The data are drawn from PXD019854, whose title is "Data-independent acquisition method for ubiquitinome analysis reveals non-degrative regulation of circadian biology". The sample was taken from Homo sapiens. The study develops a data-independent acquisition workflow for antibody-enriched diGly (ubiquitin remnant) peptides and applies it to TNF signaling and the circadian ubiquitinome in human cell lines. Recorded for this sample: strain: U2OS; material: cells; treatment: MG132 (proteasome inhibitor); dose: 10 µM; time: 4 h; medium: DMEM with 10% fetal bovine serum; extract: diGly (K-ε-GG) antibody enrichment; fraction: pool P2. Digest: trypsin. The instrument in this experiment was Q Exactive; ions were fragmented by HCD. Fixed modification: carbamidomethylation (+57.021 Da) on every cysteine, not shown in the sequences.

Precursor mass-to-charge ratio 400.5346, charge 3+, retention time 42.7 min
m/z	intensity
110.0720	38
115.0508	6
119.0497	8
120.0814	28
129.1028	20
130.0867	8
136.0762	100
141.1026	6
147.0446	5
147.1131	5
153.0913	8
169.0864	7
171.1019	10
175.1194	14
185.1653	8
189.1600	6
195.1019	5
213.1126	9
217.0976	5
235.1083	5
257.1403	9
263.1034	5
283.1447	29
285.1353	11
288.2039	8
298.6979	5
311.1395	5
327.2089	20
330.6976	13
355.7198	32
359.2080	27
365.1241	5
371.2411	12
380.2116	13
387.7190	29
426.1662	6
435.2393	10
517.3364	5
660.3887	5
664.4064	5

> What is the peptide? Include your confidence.
YFDPK(+114.04)M(+15.99)LR (prob. 99%)

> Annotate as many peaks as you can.
y1: 175.1194
y2: 288.2039
y3: 435.2393
y5^2: 387.7190
b2: 311.1395
b3: 426.1662
y3-CH4SO: 371.2411
y5-CH4SO^2: 355.7198
a2: 283.1447
FD-CO internal: 235.1083
FD internal: 263.1034
immonium F: 120.0814
immonium Y: 136.0762